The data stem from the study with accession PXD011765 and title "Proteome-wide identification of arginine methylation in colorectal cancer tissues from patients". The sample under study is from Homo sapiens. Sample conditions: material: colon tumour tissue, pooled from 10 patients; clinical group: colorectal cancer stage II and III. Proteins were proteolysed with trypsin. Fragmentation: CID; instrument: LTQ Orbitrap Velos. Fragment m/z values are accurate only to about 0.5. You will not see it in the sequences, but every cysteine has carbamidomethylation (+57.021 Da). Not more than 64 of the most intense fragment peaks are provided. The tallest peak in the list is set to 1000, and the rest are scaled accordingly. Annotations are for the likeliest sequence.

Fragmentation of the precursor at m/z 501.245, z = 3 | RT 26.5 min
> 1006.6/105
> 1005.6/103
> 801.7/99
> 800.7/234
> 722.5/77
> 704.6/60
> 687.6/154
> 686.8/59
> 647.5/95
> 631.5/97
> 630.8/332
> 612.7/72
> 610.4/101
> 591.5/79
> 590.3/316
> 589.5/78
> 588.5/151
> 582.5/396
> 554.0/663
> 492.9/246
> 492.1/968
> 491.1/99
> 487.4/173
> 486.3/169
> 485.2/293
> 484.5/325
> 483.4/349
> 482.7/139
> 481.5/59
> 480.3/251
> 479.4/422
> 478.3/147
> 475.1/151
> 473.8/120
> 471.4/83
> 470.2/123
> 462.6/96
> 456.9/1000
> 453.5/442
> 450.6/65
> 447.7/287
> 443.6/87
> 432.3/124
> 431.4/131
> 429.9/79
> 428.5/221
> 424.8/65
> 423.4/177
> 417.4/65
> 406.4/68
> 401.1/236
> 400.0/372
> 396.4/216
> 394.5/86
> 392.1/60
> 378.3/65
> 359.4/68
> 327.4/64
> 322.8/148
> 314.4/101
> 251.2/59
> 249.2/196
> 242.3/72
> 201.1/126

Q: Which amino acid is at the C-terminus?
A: R (arginine).

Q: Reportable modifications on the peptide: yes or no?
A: Yes. What should be reported: oxidation on M12 and methylation on R17.

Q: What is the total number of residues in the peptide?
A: Number of residues: 17.

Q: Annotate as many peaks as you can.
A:
m/z 456.9: y10(2+)
m/z 554.0: y12(2+)
m/z 479.4: y5-H2O
m/z 582.5: y13(2+)
m/z 400.0: y4 or y8(2+)
m/z 630.8: y14(2+)
m/z 590.3: b7
m/z 428.5: y9(2+)
m/z 249.2: y5(2+)
m/z 475.1: b6-H2O
m/z 322.8: y6(2+)
m/z 1005.6: b12
m/z 591.5: b7 13C
m/z 429.9: b11(2+)
m/z 392.1: b10-H2O(2+)

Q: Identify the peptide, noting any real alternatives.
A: SGPPGPPGGPGM[Oxidation]PPGGR[Methyl] 0.99

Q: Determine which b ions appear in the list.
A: b7, b11 and b12.

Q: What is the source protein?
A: Far upstream element-binding protein 2 (KHSRP, Q92945), residues 395 to 411.

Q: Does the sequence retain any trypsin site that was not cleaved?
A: Zero.

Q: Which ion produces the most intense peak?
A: For m/z 456.9, the assignment is y10(2+): the last 10 residues (GGPGMPPGGR), charge 2+.